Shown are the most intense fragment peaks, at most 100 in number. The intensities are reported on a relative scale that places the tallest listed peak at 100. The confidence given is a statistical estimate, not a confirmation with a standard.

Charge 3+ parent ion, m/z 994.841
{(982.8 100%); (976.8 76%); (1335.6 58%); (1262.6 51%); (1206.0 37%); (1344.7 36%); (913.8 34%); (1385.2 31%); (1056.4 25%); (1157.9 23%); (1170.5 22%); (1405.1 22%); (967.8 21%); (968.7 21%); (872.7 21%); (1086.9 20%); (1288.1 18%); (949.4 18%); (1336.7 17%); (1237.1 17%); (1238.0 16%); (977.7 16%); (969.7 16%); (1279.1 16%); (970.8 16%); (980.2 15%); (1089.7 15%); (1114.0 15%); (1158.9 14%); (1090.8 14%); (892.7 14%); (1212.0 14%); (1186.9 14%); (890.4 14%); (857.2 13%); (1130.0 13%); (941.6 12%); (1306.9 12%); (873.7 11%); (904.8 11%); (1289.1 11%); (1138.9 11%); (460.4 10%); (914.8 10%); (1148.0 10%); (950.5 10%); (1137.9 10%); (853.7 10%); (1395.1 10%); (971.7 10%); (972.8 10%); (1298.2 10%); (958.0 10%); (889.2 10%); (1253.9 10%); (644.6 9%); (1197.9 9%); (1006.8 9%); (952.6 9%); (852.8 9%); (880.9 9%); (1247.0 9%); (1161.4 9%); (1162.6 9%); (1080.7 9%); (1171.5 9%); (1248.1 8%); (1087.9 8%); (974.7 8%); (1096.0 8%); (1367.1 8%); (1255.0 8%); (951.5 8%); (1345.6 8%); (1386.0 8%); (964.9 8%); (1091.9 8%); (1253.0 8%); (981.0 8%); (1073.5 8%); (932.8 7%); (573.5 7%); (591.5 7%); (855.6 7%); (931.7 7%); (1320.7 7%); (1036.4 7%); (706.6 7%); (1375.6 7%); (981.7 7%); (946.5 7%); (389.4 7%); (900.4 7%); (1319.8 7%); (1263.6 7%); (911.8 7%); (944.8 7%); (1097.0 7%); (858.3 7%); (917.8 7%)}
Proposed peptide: EVDQAVHTAELIEYNLADVDLAIDAVR
Assignment confidence: high
Formula: C130H208N34O46; Bonds covered: 14 of 26; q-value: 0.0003; Measured neutral mass: 2981.501 Da; Stretches of unproven order: E1-E10, E13-Y14, A25-V26
What each peak is:
y4 460.4
y5 573.5
y6 644.6
y8-NH3 855.6
b15(2+) 857.2
y8 872.7
y8+i 873.7
b16(2+) 913.8
b17(2+) 949.4
b18(2+) 1006.8
b19(2+) 1056.4
b10 1080.7
y10 1086.9
y10+i 1087.9
b20(2+) 1114.0
y11 1157.9
y11+i 1158.9
b21(2+) 1170.5
b22(2+) 1206.0
y12-H2O 1253.0
b23(2+) 1262.6
b12 1306.9
b24(2+) 1319.8
y13 1385.2
y13+i 1386.0
b26(2+) 1405.1

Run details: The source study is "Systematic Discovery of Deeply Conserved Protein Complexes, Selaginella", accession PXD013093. Species sampled: Selaginella moellendorffii. Sample details: run type: fraction series; material: green tissue; extract: native protein extract, size exclusion chromatography; fraction: SEC fraction 20. Peptides were generated by digestion with trypsin. Mass spectrometer used: Orbitrap Fusion Lumos. Fragment m/z values are accurate only to about 0.5.